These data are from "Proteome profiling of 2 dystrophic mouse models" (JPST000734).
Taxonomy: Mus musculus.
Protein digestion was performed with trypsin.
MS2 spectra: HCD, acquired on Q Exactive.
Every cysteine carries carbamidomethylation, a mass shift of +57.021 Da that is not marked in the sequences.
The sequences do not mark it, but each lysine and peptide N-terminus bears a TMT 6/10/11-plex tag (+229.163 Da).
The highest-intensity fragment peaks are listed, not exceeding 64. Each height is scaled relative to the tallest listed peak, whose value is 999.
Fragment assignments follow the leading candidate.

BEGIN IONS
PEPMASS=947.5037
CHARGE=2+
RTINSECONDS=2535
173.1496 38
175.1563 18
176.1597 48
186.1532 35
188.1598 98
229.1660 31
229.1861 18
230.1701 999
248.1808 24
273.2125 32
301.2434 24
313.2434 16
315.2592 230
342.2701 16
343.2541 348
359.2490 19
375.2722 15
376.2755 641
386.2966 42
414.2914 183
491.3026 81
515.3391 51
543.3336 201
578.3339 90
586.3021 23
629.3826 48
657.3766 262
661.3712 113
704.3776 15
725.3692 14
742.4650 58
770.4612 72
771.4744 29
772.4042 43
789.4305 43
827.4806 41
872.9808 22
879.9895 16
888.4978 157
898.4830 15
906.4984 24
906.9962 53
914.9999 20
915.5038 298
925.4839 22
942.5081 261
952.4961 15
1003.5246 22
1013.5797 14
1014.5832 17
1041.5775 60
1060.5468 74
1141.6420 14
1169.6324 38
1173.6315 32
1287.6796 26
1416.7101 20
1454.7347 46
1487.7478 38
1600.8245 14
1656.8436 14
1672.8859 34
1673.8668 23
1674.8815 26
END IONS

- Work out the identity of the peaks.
  y1 +K: 376.2755
y2 +D: 491.3026
y3 +S: 578.3339
y4 +M(+15.99): 725.3692
y6 +VQ: 952.4961
b1 +I: 343.2541
b2 +A: 414.2914
b3 +E: 543.3336
b4 +N: 657.3766
b5 +L: 770.4612
b6 +G: 827.4806
b7 +D: 942.5081
b8 +V: 1041.5775
b9 +Q: 1169.6324
y1-NH3: 359.2490
y4-CH4SO: 661.3712
y5-CH4SO: 789.4305
y6-CH4SO: 888.4978
y7-CH4SO: 1003.5246
y8-CH4SO: 1060.5468
y9-CH4SO: 1173.6315
y10-CH4SO: 1287.6796
y11-CH4SO: 1416.7101
y12-CH4SO: 1487.7478
b7-NH3: 925.4839
b12-CH4SO: 1454.7347
a1: 315.2592
a2: 386.2966
a3: 515.3391
a4: 629.3826
a5: 742.4650
a8: 1013.5797
a9: 1141.6420
parent-CH4SO^2: 915.5038
tag ion: 230.1701
a8+i: 1014.5832

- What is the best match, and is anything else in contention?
  IAENLGDVQM(+15.99)SDK (high, 99%)

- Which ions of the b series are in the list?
  b1, b2, b3, b4, b5, b6, b7, b8 and b9.

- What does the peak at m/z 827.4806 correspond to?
  m/z 827.4806: b6, the first 6 residues (IAENLG), charge 1+.

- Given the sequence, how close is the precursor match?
  Calculated m/z 947.5032 implies an error of +0.5 ppm.

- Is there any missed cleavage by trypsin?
  Zero missed sites.